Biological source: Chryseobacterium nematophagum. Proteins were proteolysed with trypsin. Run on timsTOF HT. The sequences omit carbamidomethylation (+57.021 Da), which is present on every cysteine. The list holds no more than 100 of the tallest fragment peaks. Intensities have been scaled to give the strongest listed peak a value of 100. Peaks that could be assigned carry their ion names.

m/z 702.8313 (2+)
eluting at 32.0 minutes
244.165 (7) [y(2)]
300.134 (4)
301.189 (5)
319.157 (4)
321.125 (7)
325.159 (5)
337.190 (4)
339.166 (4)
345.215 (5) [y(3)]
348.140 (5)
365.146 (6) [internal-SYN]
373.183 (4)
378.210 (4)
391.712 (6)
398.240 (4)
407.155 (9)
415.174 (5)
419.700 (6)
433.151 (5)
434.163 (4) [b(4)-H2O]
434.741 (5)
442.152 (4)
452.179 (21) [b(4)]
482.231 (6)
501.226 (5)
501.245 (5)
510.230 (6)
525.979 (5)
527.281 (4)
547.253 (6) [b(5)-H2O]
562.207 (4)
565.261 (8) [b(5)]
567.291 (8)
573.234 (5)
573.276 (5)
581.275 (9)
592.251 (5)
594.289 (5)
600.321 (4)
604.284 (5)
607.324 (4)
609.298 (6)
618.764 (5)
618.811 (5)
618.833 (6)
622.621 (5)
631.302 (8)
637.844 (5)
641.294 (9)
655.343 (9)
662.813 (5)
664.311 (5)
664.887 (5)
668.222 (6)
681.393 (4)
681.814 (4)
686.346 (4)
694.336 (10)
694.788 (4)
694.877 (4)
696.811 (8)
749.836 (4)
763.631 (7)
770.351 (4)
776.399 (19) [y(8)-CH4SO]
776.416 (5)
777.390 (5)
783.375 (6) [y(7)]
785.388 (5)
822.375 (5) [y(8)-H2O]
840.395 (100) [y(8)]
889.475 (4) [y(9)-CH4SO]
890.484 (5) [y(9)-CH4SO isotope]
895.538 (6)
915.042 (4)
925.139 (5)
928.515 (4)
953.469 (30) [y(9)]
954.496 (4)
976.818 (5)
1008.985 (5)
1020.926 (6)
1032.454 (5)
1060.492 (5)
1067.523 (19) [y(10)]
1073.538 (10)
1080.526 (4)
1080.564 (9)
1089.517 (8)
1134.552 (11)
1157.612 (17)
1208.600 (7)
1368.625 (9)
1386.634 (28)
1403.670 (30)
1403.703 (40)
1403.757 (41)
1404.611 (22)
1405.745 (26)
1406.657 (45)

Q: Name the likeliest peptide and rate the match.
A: SSYNLGGM(ox)SFTPK (confident)

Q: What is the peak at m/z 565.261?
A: The peak at m/z 565.261 comes from b(5), that is, the first 5 residues (SSYNL), charge 1+.

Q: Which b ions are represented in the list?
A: b4 and b5.